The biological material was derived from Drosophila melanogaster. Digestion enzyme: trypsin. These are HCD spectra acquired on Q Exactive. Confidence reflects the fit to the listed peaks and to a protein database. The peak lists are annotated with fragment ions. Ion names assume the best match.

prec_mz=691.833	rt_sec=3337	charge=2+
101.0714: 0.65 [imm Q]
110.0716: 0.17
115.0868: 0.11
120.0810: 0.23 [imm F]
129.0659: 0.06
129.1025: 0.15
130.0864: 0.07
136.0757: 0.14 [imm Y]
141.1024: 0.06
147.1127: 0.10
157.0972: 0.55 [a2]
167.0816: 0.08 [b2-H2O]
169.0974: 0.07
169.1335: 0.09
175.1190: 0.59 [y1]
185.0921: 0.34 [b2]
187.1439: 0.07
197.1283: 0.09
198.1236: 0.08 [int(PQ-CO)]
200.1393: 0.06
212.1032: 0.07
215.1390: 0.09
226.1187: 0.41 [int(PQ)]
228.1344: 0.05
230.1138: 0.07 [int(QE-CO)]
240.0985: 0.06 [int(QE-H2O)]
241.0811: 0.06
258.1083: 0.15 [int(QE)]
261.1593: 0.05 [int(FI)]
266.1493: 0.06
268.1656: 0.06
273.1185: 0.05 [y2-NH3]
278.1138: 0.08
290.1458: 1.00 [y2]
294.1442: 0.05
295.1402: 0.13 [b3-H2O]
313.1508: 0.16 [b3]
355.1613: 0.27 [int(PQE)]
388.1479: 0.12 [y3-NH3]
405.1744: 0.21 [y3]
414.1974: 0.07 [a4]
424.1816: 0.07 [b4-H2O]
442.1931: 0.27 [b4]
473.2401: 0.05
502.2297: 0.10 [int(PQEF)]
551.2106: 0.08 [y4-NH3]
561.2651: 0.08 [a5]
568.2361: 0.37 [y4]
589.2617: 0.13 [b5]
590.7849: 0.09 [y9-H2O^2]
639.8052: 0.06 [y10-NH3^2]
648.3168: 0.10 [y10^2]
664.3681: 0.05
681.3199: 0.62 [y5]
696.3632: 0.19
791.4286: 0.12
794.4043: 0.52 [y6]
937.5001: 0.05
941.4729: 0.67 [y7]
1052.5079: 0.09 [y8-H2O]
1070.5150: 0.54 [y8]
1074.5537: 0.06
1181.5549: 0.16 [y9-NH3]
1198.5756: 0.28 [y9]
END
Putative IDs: {"SPQEFIIYDDR": "near certain, 99%"}
Modifications: none
Molecular formula: C62H91N15O21
Monoisotopic mass: 1381.6514 Da
Explained intensity: 82%
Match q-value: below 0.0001
Source protein: Protein piwi (piwi, Q9VKM1)
Position in protein: 510-520